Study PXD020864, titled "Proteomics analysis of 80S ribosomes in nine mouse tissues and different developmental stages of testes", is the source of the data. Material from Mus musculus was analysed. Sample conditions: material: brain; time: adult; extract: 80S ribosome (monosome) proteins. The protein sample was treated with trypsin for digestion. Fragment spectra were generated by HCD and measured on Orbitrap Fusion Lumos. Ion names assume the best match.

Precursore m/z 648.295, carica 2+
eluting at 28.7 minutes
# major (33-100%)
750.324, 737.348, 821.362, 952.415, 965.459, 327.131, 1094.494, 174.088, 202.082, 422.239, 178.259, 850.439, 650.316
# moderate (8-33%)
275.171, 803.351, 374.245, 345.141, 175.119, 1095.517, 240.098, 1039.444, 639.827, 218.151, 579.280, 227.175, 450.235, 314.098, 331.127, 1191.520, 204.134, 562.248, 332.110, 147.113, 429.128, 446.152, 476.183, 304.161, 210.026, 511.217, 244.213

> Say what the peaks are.
| m/z | ion |
|---|---|
| 147.113 | y1 +K |
| 218.151 | y2 +A |
| 450.235 | y4 +TM |
| 579.280 | y5 +E |
| 650.316 | y6 +A |
| 737.348 | y7 +S |
| 850.439 | y8 +L |
| 965.459 | y9 +D |
| 1094.494 | y10 +E |
| 202.082 | b2 +NS |
| 331.127 | b3 +E |
| 446.152 | b4 +D |
| 562.248 | y5-NH3 |
| 314.098 | b3-NH3 |
| 429.128 | b4-NH3 |
| 174.088 | a2 |
| 332.110 | internal SED |

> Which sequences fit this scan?
1. NSEDLSAETMAK, probability 99%

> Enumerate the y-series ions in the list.
y1, y2, y4, y5, y6, y7, y8, y9 and y10.

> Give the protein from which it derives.
Protein phosphatase methylesterase 1 (Ppme1, Q8BVQ5), residues 122 to 133.

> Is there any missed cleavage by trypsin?
None were missed.

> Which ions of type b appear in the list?
b2, b3 and b4.